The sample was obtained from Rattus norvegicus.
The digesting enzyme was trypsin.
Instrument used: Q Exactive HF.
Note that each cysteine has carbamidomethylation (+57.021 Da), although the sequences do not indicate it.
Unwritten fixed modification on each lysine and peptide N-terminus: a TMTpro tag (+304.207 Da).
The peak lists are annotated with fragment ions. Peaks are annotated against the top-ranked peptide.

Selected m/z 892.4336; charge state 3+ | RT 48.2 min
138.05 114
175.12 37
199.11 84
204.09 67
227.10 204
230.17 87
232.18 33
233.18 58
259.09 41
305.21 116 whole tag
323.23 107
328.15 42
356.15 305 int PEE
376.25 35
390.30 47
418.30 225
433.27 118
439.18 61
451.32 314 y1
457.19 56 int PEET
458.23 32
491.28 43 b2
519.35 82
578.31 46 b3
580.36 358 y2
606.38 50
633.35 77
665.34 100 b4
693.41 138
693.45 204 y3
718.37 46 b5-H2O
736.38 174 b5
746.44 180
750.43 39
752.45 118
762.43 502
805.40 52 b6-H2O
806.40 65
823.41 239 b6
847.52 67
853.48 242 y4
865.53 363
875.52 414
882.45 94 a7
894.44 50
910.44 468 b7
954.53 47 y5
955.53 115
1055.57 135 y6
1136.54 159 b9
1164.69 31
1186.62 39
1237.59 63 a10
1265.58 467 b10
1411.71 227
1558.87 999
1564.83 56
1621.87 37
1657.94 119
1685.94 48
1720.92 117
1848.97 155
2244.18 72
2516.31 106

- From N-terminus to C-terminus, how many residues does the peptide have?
  Its length is 19 residues.

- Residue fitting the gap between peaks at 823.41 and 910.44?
  The difference is 87.03, which corresponds to serine (S), residue mass 87.03.

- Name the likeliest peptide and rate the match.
  GESSASSPEEPEETTCLEK (confidence 0.99)

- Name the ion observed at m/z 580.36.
  What appears at m/z 580.36 is y2, namely the last 2 residues (EK), charge 1+.